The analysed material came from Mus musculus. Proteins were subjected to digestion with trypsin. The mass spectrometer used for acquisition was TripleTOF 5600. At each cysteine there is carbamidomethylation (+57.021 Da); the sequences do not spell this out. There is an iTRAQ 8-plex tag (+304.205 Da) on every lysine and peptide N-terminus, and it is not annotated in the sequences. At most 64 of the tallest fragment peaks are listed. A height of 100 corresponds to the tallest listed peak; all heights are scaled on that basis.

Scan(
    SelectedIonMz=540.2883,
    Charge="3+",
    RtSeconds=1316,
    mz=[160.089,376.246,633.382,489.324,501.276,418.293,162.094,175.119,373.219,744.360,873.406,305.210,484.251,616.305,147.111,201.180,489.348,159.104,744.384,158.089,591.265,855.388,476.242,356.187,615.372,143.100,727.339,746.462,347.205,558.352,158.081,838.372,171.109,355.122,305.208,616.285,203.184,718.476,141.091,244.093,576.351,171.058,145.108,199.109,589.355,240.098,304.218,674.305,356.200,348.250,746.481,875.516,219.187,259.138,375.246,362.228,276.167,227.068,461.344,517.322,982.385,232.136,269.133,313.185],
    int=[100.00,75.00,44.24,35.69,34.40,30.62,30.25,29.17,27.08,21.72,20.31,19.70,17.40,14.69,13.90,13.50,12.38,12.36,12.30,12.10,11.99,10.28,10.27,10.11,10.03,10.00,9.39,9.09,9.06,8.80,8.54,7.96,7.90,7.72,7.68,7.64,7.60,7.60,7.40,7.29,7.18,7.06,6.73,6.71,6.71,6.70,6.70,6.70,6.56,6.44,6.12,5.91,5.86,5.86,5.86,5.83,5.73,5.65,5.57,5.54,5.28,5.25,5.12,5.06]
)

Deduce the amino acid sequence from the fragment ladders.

Precursor neutral mass is 1617.843 Da (m/z 540.2883, charge state 3+).

With water plus a proton (19.018) as the starting point, the y ladder from the C-terminus reads:
y1 175.119: +156.101 = R
y2 276.167: +101.048 = T
y3 373.219: +97.052 = P
y4 501.276: +128.057 = Q
y5 616.305: +115.029 = D
y6 744.360: +128.055 = Q
y7 873.406: +129.046 = E
From the last y ion to the intact peptide (MH+): 745.44 = an unassigned stretch

b series | from N-terminus | start H+ (1.007):
b1 376.246: +375.239 = A with the terminal +304.21
b2 489.324: +113.078 = L/I
b4 633.382: +144.058 = a gap (could be G + S, in either order)
b5 746.481: +113.099 = L/I
b6 875.516: +129.035 = E

What the steps support is AL{144.058}LEQDQPTR; they leave the rest open. Read L as L or I.

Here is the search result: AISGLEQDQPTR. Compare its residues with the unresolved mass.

SG weighs 144.053, for the gap of 144.058.
Whole peptide: calculated 1617.863 Da, measured 1617.843.

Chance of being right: 90%
Matched peaks:
y1: 175.119
int. PT: 199.109
int. QD: 244.093
y2-NH3: 259.138
y2: 276.167
tag ion: 305.210
a1: 348.250
y3-NH3: 356.187
y3: 373.219
b1: 376.246
a2: 461.344
y4-NH3: 484.251
b2: 489.324
y4: 501.276
b3-H2O: 558.352
b4-H2O: 615.372
y5: 616.305
b4: 633.382
a5: 718.476
y6-NH3: 727.339
y6: 744.360
b5: 746.481
y7-H2O: 855.388
y7: 873.406
b6: 875.516